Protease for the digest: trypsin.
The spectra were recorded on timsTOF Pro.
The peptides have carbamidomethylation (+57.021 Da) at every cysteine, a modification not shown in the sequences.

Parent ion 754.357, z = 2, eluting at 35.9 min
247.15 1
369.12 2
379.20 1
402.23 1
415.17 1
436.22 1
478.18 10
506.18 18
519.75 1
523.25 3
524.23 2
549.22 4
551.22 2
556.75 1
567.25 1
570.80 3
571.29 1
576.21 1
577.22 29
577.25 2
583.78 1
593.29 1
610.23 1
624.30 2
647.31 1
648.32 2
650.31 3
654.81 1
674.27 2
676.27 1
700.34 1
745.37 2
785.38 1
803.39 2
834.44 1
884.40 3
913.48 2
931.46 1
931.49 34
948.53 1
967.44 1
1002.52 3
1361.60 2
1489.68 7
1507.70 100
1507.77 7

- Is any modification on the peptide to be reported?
  Yes, report cyclisation to pyroglutamate on the N-terminus.

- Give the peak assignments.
  y3 +TMK 379.20; y4 +G 436.22; y5 +S 523.25; y6 +T 624.30; y8 +PL 834.44; y9 +P 931.49; y10 +A 1002.52; y12 2+ +CH 650.31; b3 +[-17.0265]-QPC 369.12; b4 +H 506.18; b5 +A 577.22; b6 +P 674.27; b8 +PL 884.40; b13 1361.60; y9-H2O 913.48; b9-H2O 967.44; b11-NH3 2+ 556.75; a4 478.18; a5 549.22; prec 1507.70

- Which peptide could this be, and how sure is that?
  [-17.0265]-QPCHAPPLTSGTMK 99%

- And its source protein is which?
  Ependymin-1 (epd1, P13506, Carassius auratus), residues 25 to 38 (shared; other genes: 1).

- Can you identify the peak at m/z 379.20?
  m/z 379.20 is y3: the last 3 residues (TMK), charge 1+.

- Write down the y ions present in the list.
  y3, y4, y5, y6, y8, y9, y10 and y12.